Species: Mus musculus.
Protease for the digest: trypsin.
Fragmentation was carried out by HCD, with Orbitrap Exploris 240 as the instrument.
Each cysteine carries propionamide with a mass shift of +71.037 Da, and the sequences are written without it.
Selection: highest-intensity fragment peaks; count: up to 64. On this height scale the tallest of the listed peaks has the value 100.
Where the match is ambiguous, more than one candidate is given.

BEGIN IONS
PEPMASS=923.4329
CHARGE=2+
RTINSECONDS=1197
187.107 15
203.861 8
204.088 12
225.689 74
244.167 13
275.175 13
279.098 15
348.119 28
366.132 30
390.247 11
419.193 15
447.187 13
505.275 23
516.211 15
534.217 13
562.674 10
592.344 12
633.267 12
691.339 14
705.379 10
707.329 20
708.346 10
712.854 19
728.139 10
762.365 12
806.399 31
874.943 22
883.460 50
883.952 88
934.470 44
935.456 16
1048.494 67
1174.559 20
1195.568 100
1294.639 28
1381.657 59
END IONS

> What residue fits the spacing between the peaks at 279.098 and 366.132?
The step is 87.034; serine (S) has residue mass 87.032 and matches it.

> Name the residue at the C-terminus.
Arginine, R.

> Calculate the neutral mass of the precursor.
That works out to 1844.851 Da: (m/z − 1.00728) × 2.

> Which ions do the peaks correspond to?
390.247 = y3 +SKR, 505.275 = y4 +D, 707.329 = y6 +SD, 806.399 = y7 +V, 934.470 = y9 +GA, 1048.494 = y10 +N, 1195.568 = y11 +F, 1294.639 = y12 +V, 1381.657 = y13 +S, 691.339 = y13++, 279.098 = b2 +YD, 366.132 = b3 +S, 348.119 = b3-H2O, 447.187 = b4-H2O, 534.217 = b5-H2O, 187.107 = int. SV

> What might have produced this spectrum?
YDSVSVFNGAVSDDSKR (prob. 99%)

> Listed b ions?
b2 and b3.